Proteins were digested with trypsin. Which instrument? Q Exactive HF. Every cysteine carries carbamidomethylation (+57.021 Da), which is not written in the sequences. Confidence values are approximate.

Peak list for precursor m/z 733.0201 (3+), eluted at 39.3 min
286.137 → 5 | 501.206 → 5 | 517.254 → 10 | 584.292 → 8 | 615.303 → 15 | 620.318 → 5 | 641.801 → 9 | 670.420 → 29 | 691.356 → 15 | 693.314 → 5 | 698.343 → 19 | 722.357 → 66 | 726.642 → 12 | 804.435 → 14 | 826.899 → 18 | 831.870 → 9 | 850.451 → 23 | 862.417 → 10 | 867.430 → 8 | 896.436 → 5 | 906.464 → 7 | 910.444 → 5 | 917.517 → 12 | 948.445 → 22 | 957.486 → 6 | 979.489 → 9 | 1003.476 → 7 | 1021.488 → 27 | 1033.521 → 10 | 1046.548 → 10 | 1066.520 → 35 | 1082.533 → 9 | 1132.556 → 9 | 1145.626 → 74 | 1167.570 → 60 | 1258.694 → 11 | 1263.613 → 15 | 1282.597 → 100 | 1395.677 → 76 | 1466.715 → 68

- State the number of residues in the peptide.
  Residue count: 19.

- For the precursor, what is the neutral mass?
  2196.038 Da. Working: subtract the proton mass 1.00728 from the m/z, then multiply by 3.

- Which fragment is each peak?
  286.137 -> internal LGD, 584.292 -> y(9)++, 641.801 -> y(10)++, 698.343 -> y(11)++, 722.357 -> y(5)+, 826.899 -> y(13)++, 850.451 -> y(6)+, 862.417 -> y(14)++, 948.445 -> y(16)++, 979.489 -> y(7)+, 1066.520 -> y(8)+, 1167.570 -> y(9)+, 1282.597 -> y(10)+, 1395.677 -> y(11)+, 1466.715 -> y(12)+

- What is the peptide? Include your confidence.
  STLGDAWALDTSEKPYTWR
Confidence: almost certain
Alternative assignments: nothing close

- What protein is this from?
  Serine/threonine-protein phosphatase (PPAR00522_LOCUS13700, A0A7S0V3D6, Polytomella parva), residues 186 to 204.

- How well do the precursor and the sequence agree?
  Taking 733.0235 as the calculated m/z, the error equals -4.7 ppm.

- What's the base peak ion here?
  The ion observed at m/z 1282.597 is y(10)+. It represents the last 10 residues (DTSEKPYTWR), charge 1+.

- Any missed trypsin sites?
  No, none.